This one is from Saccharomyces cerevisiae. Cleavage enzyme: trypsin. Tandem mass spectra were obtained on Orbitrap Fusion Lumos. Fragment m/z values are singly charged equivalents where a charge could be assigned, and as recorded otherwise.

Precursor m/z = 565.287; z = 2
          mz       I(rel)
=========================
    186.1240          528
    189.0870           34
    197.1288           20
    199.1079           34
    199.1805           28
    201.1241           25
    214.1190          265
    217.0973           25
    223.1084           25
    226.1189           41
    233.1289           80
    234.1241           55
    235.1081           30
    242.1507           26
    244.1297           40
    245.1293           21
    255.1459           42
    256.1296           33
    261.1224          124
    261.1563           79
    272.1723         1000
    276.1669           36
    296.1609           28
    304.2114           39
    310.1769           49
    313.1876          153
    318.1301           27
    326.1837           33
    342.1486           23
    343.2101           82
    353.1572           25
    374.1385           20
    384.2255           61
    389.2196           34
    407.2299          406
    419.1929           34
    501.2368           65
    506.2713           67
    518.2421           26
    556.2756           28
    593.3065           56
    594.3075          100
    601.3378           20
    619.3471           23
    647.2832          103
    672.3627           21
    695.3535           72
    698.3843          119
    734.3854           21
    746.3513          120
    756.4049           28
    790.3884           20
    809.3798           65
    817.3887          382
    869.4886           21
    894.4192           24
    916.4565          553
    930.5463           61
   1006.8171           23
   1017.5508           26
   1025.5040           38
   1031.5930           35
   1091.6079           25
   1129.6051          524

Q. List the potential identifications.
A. NVVAVEMDPR (0.99)

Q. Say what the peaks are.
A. 272.1723 y2, 916.4565 y8, 186.1240 a2, 817.3887 y7, 214.1190 b2, 313.1876 b3, 746.3513 y6, 647.2832 y5, 384.2255 b4, 255.1459 y2-NH3, 296.1609 b3-NH3, 518.2421 y4

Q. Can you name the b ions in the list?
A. b2, b3 and b4.

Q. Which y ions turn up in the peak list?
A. y2, y4, y5, y6, y7 and y8.